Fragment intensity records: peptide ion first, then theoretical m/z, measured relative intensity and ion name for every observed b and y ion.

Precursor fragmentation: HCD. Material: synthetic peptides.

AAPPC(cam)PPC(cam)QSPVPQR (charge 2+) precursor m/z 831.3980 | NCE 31
mass=400.2303, height=2 <y3+>
mass=583.2928, height=6 <y10++>
mass=663.3081, height=2 <y11++>
mass=711.8345, height=3 <y12++>
mass=760.3608, height=100 <y13++>
mass=1068.5255, height=2 <y9+>
mass=1165.5782, height=9 <y10+>
mass=1325.6089, height=1 <y11+>
mass=1422.6616, height=3 <y12+>

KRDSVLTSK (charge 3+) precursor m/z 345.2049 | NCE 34
mass=143.1053, height=4 <b2++>
mass=147.1128, height=100 <y1+>
mass=200.6188, height=5 <b3++>
mass=234.1448, height=91 <y2+>
mass=244.1348, height=11 <b4++>
mass=285.2033, height=4 <b2+>
mass=293.6690, height=5 <b5++>
mass=335.1925, height=73 <y3+>
mass=400.2303, height=9 <b3+>
mass=448.2766, height=35 <y4+>
mass=487.2623, height=16 <b4+>
mass=586.3307, height=22 <b5+>
mass=699.4148, height=7 <b6+>

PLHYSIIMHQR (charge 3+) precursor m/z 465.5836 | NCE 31
mass=175.1190, height=17 <y1+>
mass=211.1441, height=8 <b2+>
mass=220.6219, height=22 <y3++>
mass=286.1421, height=18 <y4++>
mass=299.6528, height=8 <b5++>
mass=303.1775, height=24 <y2+>
mass=342.6841, height=17 <y5++>
mass=348.2030, height=17 <b3+>
mass=399.2262, height=9 <y6++>
mass=440.2365, height=72 <y3+>
mass=442.7422, height=10 <y7++>
mass=511.2664, height=6 <b4+>
mass=524.2739, height=24 <y8++>
mass=571.2769, height=100 <y4+>
mass=592.8033, height=38 <y9++>
mass=598.2984, height=24 <b5+>
mass=649.3453, height=7 <y10++>
mass=684.3610, height=48 <y5+>
mass=711.3824, height=25 <b6+>
mass=797.4451, height=14 <y6+>
mass=824.4665, height=8 <b7+>
mass=884.4771, height=49 <y7+>
mass=1047.5404, height=31 <y8+>

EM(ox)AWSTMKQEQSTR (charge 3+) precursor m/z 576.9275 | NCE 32
mass=175.1190, height=7 <y1+>
mass=276.1666, height=3 <y2+>
mass=277.0853, height=12 <b2+>
mass=348.1224, height=5 <b3+>
mass=363.1987, height=13 <y3+>
mass=438.7303, height=21 <y7++>
mass=491.2572, height=20 <y4+>
mass=504.2506, height=17 <y8++>
mass=554.7744, height=24 <y9++>
mass=598.2904, height=100 <y10++>
mass=620.2998, height=26 <y5+>
mass=691.3301, height=42 <y11++>
mass=726.8486, height=60 <y12++>
mass=748.3584, height=42 <y6+>
mass=800.3663, height=3 <y13++>
mass=876.4534, height=19 <y7+>
mass=1007.4938, height=8 <y8+>
mass=1108.5415, height=4 <y9+>
mass=1195.5736, height=8 <y10+>

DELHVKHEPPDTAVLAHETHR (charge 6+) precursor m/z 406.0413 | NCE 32
mass=175.1190, height=42 <y1+>
mass=207.1164, height=6 <y3++>
mass=245.0768, height=17 <b2+>
mass=288.4876, height=3 <y7+++>
mass=312.1779, height=7 <y2+>
mass=340.1672, height=100 <y5++>
mass=358.1609, height=8 <b3+>
mass=362.5173, height=3 <b9+++>
mass=375.6857, height=61 <y6++>
mass=394.8683, height=3 <b10+++>
mass=413.2256, height=33 <y3+>
mass=430.2247, height=3 <b7++>
mass=432.2278, height=64 <y7++>
mass=481.7620, height=30 <y8++>
mass=494.7460, height=7 <b8++>
mass=495.2198, height=12 <b4+>
mass=517.2805, height=11 <y9++>
mass=542.2681, height=59 <y4+>
mass=543.2723, height=30 <b9++>
mass=591.7988, height=4 <b10++>
mass=594.2882, height=8 <b5+>
mass=613.3150, height=4 <y16+++>
mass=649.3122, height=18 <b11++>
mass=679.3270, height=23 <y5+>
mass=699.8361, height=9 <b12++>
mass=735.3546, height=3 <b13++>
mass=750.3641, height=20 <y6+>
mass=841.4308, height=4 <b15++>
mass=863.4482, height=5 <y7+>
mass=988.4847, height=6 <b8+>

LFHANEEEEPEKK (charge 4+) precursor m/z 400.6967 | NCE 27
mass=138.1075, height=3 <y2++>
mass=147.1128, height=12 <y1+>
mass=199.6130, height=2 <b3++>
mass=251.1552, height=46 <y4++>
mass=275.2078, height=35 <y2+>
mass=292.1530, height=3 <b5++>
mass=315.6765, height=2 <y5++>
mass=356.6743, height=4 <b6++>
mass=380.1978, height=6 <y6++>
mass=398.2187, height=14 <b3+>
mass=404.2504, height=8 <y3+>
mass=421.1956, height=6 <b7++>
mass=444.7191, height=6 <y7++>
mass=447.2090, height=21 <y11+++>
mass=469.2558, height=6 <b4+>
mass=485.2246, height=5 <b12+++>
mass=485.7169, height=3 <b8++>
mass=496.2318, height=65 <y12+++>
mass=501.3031, height=100 <y4+>
mass=509.2404, height=4 <y8++>
mass=566.2618, height=8 <y9++>
mass=583.2987, height=6 <b5+>
mass=601.7804, height=18 <y10++>
mass=630.3457, height=13 <y5+>
mass=670.3099, height=7 <y11++>
mass=712.3413, height=9 <b6+>
mass=759.3883, height=16 <y6+>
mass=841.3839, height=9 <b7+>
mass=888.4309, height=4 <y7+>
mass=970.4265, height=3 <b8+>
mass=1017.4735, height=1 <y8+>

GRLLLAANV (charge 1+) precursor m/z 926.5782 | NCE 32
mass=214.1299, height=78 <b2+>
mass=232.1292, height=22 <y2+>
mass=303.1663, height=11 <y3+>
mass=327.2139, height=44 <b3+>
mass=374.2034, height=11 <y4+>
mass=440.2980, height=56 <b4+>
mass=487.2875, height=22 <y5+>
mass=553.3820, height=56 <b5+>
mass=624.4191, height=67 <b6+>
mass=695.4563, height=78 <b7+>
mass=809.4992, height=100 <b8+>
mass=869.5567, height=11 <y8+>

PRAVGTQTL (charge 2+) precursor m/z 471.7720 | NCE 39
mass=132.1019, height=89 <y1+>
mass=212.6370, height=5 <b4++>
mass=233.1496, height=79 <y2+>
mass=254.1611, height=38 <b2+>
mass=325.1983, height=28 <b3+>
mass=355.7008, height=5 <b7++>
mass=424.2667, height=41 <b4+>
mass=481.2881, height=72 <b5+>
mass=582.3358, height=100 <b6+>
mass=710.3944, height=99 <b7+>
mass=811.4421, height=7 <b8+>

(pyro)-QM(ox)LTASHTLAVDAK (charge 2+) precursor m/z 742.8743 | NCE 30
mass=147.1128, height=38 <y1+>
mass=218.1499, height=100 <y2+>
mass=259.0747, height=32 <b2+>
mass=333.1768, height=41 <y3+>
mass=372.1588, height=14 <b3+>
mass=427.7402, height=5 <y8++>
mass=432.2453, height=17 <y4+>
mass=471.2562, height=8 <y9++>
mass=473.2065, height=25 <b4+>
mass=503.2824, height=23 <y5+>
mass=506.7747, height=11 <y10++>
mass=527.2553, height=3 <b10++>
mass=544.2436, height=4 <b5+>
mass=557.2986, height=19 <y11++>
mass=613.8406, height=10 <y12++>
mass=616.3665, height=15 <y6+>
mass=631.2756, height=3 <b6+>
mass=717.4141, height=28 <y7+>
mass=768.3345, height=7 <b7+>
mass=854.4730, height=24 <y8+>
mass=869.3822, height=11 <b8+>
mass=941.5051, height=39 <y9+>
mass=982.4662, height=13 <b9+>
mass=1012.5422, height=25 <y10+>
mass=1053.5034, height=21 <b10+>
mass=1113.5898, height=14 <y11+>
mass=1152.5718, height=11 <b11+>
mass=1226.6740, height=2 <y12+>
mass=1267.5988, height=26 <b12+>
mass=1338.6359, height=7 <b13+>

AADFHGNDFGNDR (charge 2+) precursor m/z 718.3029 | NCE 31
mass=143.0815, height=7 <b2+>
mass=175.1190, height=25 <y1+>
mass=258.1085, height=32 <b3+>
mass=290.1459, height=3 <y2+>
mass=404.1888, height=3 <y3+>
mass=405.1768, height=3 <b4+>
mass=461.2103, height=9 <y4+>
mass=516.2181, height=64 <y9++>
mass=516.7122, height=36 <b10++>
mass=542.2358, height=20 <b5+>
mass=589.7523, height=29 <y10++>
mass=599.2573, height=8 <b6+>
mass=608.2787, height=44 <y5+>
mass=647.2658, height=17 <y11++>
mass=682.7844, height=7 <y12++>
mass=713.3002, height=4 <b7+>
mass=723.3057, height=9 <y6+>
mass=828.3271, height=12 <b8+>
mass=837.3486, height=15 <y7+>
mass=894.3701, height=100 <y8+>
mass=975.3955, height=3 <b9+>
mass=1031.4290, height=28 <y9+>
mass=1032.4170, height=16 <b10+>
mass=1178.4973, height=3 <y10+>
mass=1261.4868, height=3 <b12+>
mass=1293.5243, height=3 <y11+>

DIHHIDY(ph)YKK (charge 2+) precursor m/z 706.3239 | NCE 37
mass=147.1128, height=40 <y1+>
mass=275.2078, height=19 <y2+>
mass=366.1772, height=100 <b3+>
mass=503.2361, height=42 <b4+>
mass=523.7390, height=11 <y7++>
mass=616.3202, height=16 <b5+>
mass=681.3008, height=21 <y4+>
mass=731.3471, height=30 <b6+>
mass=796.3277, height=24 <y5+>
mass=909.4117, height=36 <y6+>
mass=974.3768, height=24 <b7+>
mass=1046.4707, height=50 <y7+>

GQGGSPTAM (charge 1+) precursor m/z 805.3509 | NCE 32
mass=150.0583, height=6 <y1+>
mass=186.0873, height=5 <b2+>
mass=221.0954, height=9 <y2+>
mass=243.1088, height=3 <b3+>
mass=300.1302, height=1 <b4+>
mass=322.1431, height=9 <y3+>
mass=387.1623, height=6 <b5+>
mass=419.1959, height=100 <y4+>
mass=484.2150, height=1 <b6+>
mass=506.2279, height=9 <y5+>
mass=585.2627, height=4 <b7+>
mass=620.2708, height=7 <y7+>
mass=656.2998, height=5 <b8+>

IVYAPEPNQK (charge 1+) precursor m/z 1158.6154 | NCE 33
mass=213.1598, height=9 <b2+>
mass=275.1714, height=6 <y2+>
mass=376.2231, height=11 <b3+>
mass=389.2143, height=6 <y3+>
mass=447.2602, height=6 <b4+>
mass=486.2671, height=100 <y4+>
mass=615.3097, height=3 <y5+>
mass=673.3555, height=2 <b6+>
mass=712.3624, height=54 <y6+>
mass=783.3995, height=14 <y7+>
mass=946.4629, height=10 <y8+>
mass=1012.5098, height=1 <b9+>
mass=1045.5312, height=2 <y9+>